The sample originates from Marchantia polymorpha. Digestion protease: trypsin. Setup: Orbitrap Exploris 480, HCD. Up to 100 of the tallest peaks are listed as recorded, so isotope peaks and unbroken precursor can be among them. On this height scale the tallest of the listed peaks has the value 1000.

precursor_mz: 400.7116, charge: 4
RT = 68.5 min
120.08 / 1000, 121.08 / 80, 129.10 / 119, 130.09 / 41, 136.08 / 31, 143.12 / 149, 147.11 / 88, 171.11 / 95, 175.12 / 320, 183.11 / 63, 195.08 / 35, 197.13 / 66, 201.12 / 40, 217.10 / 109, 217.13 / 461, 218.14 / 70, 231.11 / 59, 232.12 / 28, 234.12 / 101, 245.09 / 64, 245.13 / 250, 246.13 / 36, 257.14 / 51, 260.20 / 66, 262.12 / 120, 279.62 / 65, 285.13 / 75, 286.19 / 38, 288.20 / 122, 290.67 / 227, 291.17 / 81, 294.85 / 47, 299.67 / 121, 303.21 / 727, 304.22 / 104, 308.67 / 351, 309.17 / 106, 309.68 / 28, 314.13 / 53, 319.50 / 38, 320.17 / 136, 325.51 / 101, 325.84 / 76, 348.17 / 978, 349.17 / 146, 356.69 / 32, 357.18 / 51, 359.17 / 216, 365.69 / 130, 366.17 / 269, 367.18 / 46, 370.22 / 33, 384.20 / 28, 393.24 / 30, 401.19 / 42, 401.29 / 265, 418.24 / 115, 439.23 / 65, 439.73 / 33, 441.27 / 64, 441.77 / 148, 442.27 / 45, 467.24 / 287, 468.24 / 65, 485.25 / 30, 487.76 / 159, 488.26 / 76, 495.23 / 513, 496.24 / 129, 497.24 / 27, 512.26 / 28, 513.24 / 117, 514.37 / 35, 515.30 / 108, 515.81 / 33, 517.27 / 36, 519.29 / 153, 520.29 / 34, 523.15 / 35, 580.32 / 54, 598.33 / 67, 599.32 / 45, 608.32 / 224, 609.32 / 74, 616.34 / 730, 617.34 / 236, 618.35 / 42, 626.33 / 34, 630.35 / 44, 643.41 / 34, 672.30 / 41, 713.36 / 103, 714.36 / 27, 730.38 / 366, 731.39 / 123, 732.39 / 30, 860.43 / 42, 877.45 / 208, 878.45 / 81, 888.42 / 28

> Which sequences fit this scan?
  EVHFLPFNPTDKR: 0.99

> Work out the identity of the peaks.
175.12 = y1 +R, 303.21 = y2 +K, 418.24 = y3 +D, 519.29 = y4 +T, 616.34 = y5 +P, 308.67 = y5^2, 730.38 = y6 +N, 365.69 = y6^2, 877.45 = y7 +F, 439.23 = y7^2, 487.76 = y8^2 +P, 325.51 = y8^3, 366.17 = b3 +EVH, 513.24 = b4 +F, 626.33 = b5 +L, 713.36 = b12^2, 286.19 = y2-NH3, 598.33 = y5-H2O, 299.67 = y5-H2O^2, 356.69 = y6-H2O^2, 357.18 = y6-NH3^2, 860.43 = y7-NH3, 348.17 = b3-H2O, 495.23 = b4-H2O, 608.32 = b5-H2O, 201.12 = a2, 485.25 = a4, 217.13 = internal-PF-CO, 234.12 = internal-FN-CO, 245.13 = internal-PF, 257.14 = internal-HF-CO, 262.12 = internal-FN, 285.13 = internal-HF, 314.13 = internal-PTD, 359.17 = internal-PFN, 384.20 = internal-VHF, 672.30 = internal-PFNPTD, 120.08 = F immonium, 121.08 = F immonium+i, 218.14 = internal-PF-CO+i, 246.13 = internal-PF+i, 304.22 = y2+i, 309.17 = y5^2+i, 309.68 = y5^2+2i, 325.84 = y8^3+i, 349.17 = b3-H2O+i, 367.18 = b3+i, 439.73 = y7^2+i, 488.26 = y8^2+i, 496.24 = b4-H2O+i, 497.24 = b4-H2O+2i, 520.29 = y4+i, 609.32 = b5-H2O+i, 617.34 = y5+i, 618.35 = y5+2i, 731.39 = y6+i, 732.39 = y6+2i, 878.45 = y7+i

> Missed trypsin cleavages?
The enzyme failed to cut after K12, giving a count of 1.

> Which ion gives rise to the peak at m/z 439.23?
m/z 439.23 is labelled y7^2, which refers to the last 7 residues (FNPTDKR), charge 2+.

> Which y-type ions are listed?
y1, y2, y3, y4, y5, y6, y7 and y8.

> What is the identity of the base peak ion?
The peak at m/z 120.08 is assigned to F immonium, which represents the immonium ion of phenylalanine.